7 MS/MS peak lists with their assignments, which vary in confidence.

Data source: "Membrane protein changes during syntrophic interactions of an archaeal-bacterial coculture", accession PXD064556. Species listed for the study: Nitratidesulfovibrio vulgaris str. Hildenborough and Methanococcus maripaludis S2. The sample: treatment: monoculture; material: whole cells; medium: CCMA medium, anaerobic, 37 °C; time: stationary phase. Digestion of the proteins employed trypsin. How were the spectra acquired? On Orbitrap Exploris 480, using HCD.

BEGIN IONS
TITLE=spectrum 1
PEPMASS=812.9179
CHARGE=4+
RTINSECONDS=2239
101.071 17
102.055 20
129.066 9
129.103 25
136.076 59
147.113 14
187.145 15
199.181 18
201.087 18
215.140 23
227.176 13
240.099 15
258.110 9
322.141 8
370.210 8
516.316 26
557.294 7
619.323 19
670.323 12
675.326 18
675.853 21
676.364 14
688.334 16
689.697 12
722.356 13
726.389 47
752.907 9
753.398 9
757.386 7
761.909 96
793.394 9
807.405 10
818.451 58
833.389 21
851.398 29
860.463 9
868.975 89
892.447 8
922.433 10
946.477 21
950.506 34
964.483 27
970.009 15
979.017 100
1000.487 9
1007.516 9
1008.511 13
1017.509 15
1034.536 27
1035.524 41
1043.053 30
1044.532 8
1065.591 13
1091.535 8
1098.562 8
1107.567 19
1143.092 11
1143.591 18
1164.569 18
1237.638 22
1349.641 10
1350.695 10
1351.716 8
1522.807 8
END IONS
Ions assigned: 147.113 (y1) | 516.316 (y5) | 1065.591 (y9) | 1237.638 (y11) | 619.323 (y11++) | 726.389 (y13++) | 1522.807 (y14) | 761.909 (y14++) | 818.451 (y15++) | 868.975 (y16++) | 950.506 (y17++) | 979.017 (y18++) | 1043.053 (y19++) | 1107.567 (y20++) | 1143.092 (y21++) | 557.294 (b5) | 688.334 (b6) | 851.398 (b7) | 964.483 (b8) | 1035.524 (b9) | 1164.569 (b10) | 1349.641 (b12) | 675.326 (b12++) | 129.103 (y1-H2O) | 752.907 (y14-H2O++) | 753.398 (y14-NH3++) | 860.463 (y16-NH3++) | 970.009 (y18-H2O++) | 1034.536 (y19-NH3++) | 1098.562 (y20-H2O++) | 670.323 (b6-H2O) | 833.389 (b7-H2O) | 946.477 (b8-H2O) | 1017.509 (b9-H2O) | 102.055 (a1) | 215.140 (a2) | 201.087 (internal AE) | 240.099 (internal EQ-H2O) | 258.110 (internal EQ) | 322.141 (internal GYT) | 370.210 (internal PGSK) | 101.071 (Q immonium) | 136.076 (Y immonium) | 1143.591 (y21++ isotope)
ID: EIDKAMYLAEQGYTIATLGDMYRVPGSKK (confidence 99%)
Monoisotopic mass: 3247.6257 Da; Bonds covered: 16 of 28; Residues whose order the peaks leave open: E1-A5, T17-L18, G19-D20, M21-V24, P25-K28

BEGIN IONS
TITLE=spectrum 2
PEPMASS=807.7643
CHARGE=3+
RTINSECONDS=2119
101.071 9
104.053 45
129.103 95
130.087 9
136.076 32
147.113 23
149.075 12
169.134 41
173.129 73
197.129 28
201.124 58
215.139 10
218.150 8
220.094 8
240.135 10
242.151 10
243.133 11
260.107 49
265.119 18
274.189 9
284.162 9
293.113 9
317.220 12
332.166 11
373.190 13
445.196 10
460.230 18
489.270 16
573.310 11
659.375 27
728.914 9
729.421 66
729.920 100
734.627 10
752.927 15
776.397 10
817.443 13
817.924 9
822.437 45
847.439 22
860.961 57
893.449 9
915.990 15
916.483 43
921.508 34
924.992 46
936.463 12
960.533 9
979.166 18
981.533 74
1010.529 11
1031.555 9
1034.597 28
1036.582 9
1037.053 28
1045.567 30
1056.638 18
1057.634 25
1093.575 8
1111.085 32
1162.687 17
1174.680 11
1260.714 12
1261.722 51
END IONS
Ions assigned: 147.113 (y1) | 317.220 (y3) | 489.270 (y5) | 659.375 (y7) | 822.437 (y8) | 921.508 (y9) | 1034.597 (y10) | 1162.687 (y11) | 752.927 (y15++) | 817.443 (y16++) | 860.961 (y17++) | 924.992 (y18++) | 981.533 (y19++) | 1045.567 (y20++) | 1111.085 (y21++) | 201.124 (b2) | 332.166 (b3) | 460.230 (b4) | 573.310 (b5) | 129.103 (y1-H2O) | 130.087 (y1-NH3) | 915.990 (y18-H2O++) | 916.483 (y18-NH3++) | 1037.053 (y20-NH3++) | 173.129 (a2) | 242.151 (internal QL) | 260.107 (internal MQ) | 373.190 (internal LMQ) | 101.071 (Q immonium) | 104.053 (M immonium) | 136.076 (Y immonium)
ID: SLMQLQSEGADVKIVYGIGDAVK (confidence 99%)
Monoisotopic mass: 2420.2621 Da; Bonds covered: 15 of 22; Residues whose order the peaks leave open: S1-L2, G9-V12, G17-I18, G19-D20, A21-V22

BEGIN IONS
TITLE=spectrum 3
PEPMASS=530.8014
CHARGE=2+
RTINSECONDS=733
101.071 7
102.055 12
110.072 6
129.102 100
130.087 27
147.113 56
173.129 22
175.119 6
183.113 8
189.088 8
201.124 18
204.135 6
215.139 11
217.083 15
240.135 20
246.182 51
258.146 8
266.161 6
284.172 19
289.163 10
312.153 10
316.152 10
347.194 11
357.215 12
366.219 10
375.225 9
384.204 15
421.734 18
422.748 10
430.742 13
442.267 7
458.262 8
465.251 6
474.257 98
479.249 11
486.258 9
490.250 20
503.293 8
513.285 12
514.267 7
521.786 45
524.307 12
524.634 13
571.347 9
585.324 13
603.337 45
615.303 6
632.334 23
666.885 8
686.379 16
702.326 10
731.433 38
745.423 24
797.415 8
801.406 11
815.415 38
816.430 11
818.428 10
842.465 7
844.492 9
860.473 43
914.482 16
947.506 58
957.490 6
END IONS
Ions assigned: 147.113 (y1) | 246.182 (y2) | 375.225 (y3) | 490.250 (y4) | 603.337 (y5) | 731.433 (y6) | 366.219 (y6++) | 860.473 (y7) | 430.742 (y7++) | 947.506 (y8) | 474.257 (y8++) | 201.124 (b2) | 458.262 (b4) | 571.347 (b5) | 686.379 (b6) | 815.415 (b7) | 914.482 (b8) | 129.102 (y1-H2O) | 130.087 (y1-NH3) | 357.215 (y3-H2O) | 585.324 (y5-H2O) | 842.465 (y7-H2O) | 421.734 (y7-H2O++) | 465.251 (y8-H2O++) | 183.113 (b2-H2O) | 312.153 (b3-H2O) | 173.129 (a2) | 189.088 (internal SE-CO) | 217.083 (internal SE) | 240.135 (internal EK-H2O) | 258.146 (internal EK) | 486.258 (internal EKLD) | 102.055 (E immonium)
ID: LSEKLDEVK (confidence 99%)
Monoisotopic mass: 1059.5812 Da; Bonds covered: 8 of 8; Residues whose order the peaks leave open: none

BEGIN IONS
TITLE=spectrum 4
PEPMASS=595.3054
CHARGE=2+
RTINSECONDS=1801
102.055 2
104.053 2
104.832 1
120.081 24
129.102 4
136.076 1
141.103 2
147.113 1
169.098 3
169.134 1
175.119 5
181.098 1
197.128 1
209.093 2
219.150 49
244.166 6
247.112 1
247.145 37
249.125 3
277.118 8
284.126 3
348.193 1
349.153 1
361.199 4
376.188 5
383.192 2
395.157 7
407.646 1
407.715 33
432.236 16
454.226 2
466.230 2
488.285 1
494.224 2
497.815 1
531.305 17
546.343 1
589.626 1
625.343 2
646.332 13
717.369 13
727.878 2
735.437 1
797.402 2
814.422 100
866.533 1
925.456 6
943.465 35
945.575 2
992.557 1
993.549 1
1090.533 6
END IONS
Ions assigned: 175.119 (y1) | 361.199 (y2) | 432.236 (y3) | 531.305 (y4) | 646.332 (y5) | 717.369 (y6) | 814.422 (y7) | 407.715 (y7++) | 943.465 (y8) | 1090.533 (y9) | 247.145 (b2) | 376.188 (b3) | 797.402 (y7-NH3) | 925.456 (y8-H2O) | 219.150 (a2) | 348.193 (a3) | 141.103 (internal PA-CO) | 169.098 (internal PA) | 249.125 (internal FE-CO) | 277.118 (internal FE) | 284.126 (internal PAD) | 383.192 (internal PADV) | 102.055 (E immonium) | 120.081 (F immonium)
ID: VFEPADVAWR (confidence 99%)
Monoisotopic mass: 1188.5928 Da; Bonds covered: 9 of 9; Residues whose order the peaks leave open: none

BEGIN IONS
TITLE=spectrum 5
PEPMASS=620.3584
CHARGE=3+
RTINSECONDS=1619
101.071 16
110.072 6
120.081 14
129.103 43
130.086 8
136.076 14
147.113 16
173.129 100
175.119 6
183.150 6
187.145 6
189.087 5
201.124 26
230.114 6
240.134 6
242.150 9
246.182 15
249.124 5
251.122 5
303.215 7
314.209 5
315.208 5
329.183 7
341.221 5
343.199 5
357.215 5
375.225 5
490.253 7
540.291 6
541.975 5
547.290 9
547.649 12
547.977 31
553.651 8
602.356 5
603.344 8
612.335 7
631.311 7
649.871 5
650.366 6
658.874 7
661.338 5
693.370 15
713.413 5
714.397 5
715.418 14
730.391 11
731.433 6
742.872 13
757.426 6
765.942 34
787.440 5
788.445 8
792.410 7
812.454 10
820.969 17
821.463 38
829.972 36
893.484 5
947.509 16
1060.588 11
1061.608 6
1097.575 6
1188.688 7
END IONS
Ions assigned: 147.113 (y1) | 246.182 (y2) | 375.225 (y3) | 490.253 (y4) | 731.433 (y6) | 947.509 (y8) | 1060.588 (y9) | 1188.688 (y10) | 658.874 (y11++) | 715.418 (y12++) | 765.942 (y13++) | 829.972 (y14++) | 553.651 (y14+++) | 201.124 (b2) | 329.183 (b3) | 129.103 (y1-H2O) | 130.086 (y1-NH3) | 357.215 (y3-H2O) | 649.871 (y11-H2O++) | 650.366 (y11-NH3++) | 757.426 (y13-NH3++) | 820.969 (y14-H2O++) | 821.463 (y14-NH3++) | 173.129 (a2) | 230.114 (internal QT) | 242.150 (internal IQ) | 343.199 (internal IQT) | 101.071 (Q immonium)
ID: SIQTIQKLSEKLDEVK (confidence 99%)
Monoisotopic mass: 1858.0411 Da; Bonds covered: 12 of 15; Residues whose order the peaks leave open: S1-I2, S9-E10, K11-L12

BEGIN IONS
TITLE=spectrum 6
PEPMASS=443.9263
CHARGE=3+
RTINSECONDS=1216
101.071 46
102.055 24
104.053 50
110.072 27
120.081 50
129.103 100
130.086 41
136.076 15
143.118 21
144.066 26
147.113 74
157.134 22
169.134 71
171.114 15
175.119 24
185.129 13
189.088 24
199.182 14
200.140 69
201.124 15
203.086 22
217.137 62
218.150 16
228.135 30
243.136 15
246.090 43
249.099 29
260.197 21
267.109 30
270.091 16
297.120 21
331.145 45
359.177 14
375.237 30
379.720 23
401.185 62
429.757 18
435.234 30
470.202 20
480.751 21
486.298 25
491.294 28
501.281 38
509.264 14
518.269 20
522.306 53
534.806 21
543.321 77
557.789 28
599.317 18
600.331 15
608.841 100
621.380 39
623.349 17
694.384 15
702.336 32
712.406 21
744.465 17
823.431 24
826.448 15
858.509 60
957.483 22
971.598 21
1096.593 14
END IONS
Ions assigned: 147.113 (y1) | 260.197 (y2) | 744.465 (y6) | 858.509 (y7) | 429.757 (y7++) | 971.598 (y8) | 486.298 (y8++) | 543.321 (y9++) | 608.841 (y10++) | 359.177 (b3) | 957.483 (b8) | 129.103 (y1-H2O) | 130.086 (y1-NH3) | 534.806 (y9-NH3++) | 600.331 (y10-NH3++) | 217.137 (a2) | 102.055 (E immonium) | 104.053 (M immonium)
ID: IMNINNKELIK (confidence 50%); alternatively LMNINNKELIK (confidence 50%)
Leucine and isoleucine cannot be told apart here.

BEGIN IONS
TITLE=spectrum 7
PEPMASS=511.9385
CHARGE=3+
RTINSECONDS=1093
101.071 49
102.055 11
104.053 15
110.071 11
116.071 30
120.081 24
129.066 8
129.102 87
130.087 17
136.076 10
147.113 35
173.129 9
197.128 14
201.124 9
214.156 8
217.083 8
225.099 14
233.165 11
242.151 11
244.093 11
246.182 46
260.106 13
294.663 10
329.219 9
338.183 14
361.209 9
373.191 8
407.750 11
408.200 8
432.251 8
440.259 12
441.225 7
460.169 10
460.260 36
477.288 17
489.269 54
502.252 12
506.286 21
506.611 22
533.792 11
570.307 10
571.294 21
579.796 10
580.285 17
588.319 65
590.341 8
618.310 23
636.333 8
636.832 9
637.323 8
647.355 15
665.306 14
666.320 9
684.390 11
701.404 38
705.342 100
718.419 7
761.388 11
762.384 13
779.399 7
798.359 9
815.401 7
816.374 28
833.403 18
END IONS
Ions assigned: 147.113 (y1) | 246.182 (y2) | 361.209 (y3) | 489.269 (y5) | 618.310 (y6) | 705.342 (y7) | 833.403 (y8) | 329.219 (b3) | 460.260 (b4) | 588.319 (b5) | 294.663 (b5++) | 701.404 (b6) | 129.102 (y1-H2O) | 130.087 (y1-NH3) | 816.374 (y8-NH3) | 408.200 (y8-H2O++) | 570.307 (b5-H2O) | 571.294 (b5-NH3) | 129.066 (internal GA) | 173.129 (internal SL-CO) | 201.124 (internal SL) | 214.156 (internal QL-CO) | 217.083 (internal SE) | 242.151 (internal QL) | 244.093 (internal GAD) | 260.106 (internal MQ) | 373.191 (internal LMQ) | 101.071 (Q immonium) | 102.055 (E immonium) | 104.053 (M immonium)
ID: KSLMQLQSEGADVK (confidence 99%)
Monoisotopic mass: 1532.7868 Da; Bonds covered: 10 of 13; Residues whose order the peaks leave open: K1-L3, G10-A11